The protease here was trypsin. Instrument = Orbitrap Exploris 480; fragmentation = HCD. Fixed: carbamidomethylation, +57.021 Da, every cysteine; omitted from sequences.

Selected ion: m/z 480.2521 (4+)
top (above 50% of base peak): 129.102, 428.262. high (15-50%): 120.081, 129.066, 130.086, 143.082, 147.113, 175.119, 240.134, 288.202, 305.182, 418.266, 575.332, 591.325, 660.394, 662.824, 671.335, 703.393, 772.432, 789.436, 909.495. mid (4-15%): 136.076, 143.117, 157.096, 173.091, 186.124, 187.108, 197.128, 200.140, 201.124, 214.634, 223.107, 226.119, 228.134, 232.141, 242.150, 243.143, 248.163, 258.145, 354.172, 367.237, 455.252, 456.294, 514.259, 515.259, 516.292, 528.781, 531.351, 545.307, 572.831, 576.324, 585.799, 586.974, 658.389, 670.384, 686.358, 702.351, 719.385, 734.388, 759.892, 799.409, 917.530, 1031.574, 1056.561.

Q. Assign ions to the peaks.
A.
129.102,y1-H2O
130.086,y1-NH3
143.082,b2
147.113,y1
201.124,y4-NH3++
248.163,y2
305.182,y3
418.266,y4
514.259,b5
516.292,y9++
531.351,y5
572.831,y10++
660.394,y6
759.892,y13++
789.436,y7
917.530,y8
1031.574,y9

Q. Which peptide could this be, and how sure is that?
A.
1. AAEKNMEINKEELLGTK (0.99)
Probable second peptide in the scan: VGNNFHNLQEIR [z=3] - b2 157.096, y1 175.119, y2 288.202, y4 545.307, y5 658.389, y6 772.432, y7 909.495, y8 1056.561